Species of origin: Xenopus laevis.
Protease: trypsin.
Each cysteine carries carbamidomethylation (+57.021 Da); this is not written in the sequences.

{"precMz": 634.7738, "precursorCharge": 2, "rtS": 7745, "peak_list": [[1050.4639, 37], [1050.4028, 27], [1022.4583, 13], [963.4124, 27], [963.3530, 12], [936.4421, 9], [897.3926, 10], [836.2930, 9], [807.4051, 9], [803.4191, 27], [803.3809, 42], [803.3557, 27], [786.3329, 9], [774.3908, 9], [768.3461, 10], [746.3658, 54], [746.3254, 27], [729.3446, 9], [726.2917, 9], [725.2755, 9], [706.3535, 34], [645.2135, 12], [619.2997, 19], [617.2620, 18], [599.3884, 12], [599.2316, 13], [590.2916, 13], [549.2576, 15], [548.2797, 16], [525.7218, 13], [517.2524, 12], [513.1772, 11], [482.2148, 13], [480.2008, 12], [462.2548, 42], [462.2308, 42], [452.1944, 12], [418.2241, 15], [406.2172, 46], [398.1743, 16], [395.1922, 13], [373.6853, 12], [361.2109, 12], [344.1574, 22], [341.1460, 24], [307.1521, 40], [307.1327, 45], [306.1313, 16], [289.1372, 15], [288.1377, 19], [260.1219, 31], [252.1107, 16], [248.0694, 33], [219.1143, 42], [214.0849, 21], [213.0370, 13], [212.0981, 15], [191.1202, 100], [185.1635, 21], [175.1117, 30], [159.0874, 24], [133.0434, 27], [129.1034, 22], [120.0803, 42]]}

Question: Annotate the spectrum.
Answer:
307.1521: y2
406.2172: y3
746.3658: y6
373.6853: y6^2
803.3809: y7
963.4124: y8
482.2148: y8^2
1050.4639: y9
525.7218: y9^2
219.1143: b2
129.1034: y1-H2O
289.1372: y2-H2O
517.2524: y4-H2O
729.3446: y6-NH3
786.3329: y7-NH3
288.1377: b3-H2O
191.1202: a2
341.1460: int(PNE)
398.1743: int(GPNE)
120.0803: imm(F)
133.0434: imm(C(cam))

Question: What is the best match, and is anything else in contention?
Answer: AFSCGPNEVCK
P(correct): 99%

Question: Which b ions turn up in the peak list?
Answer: b2.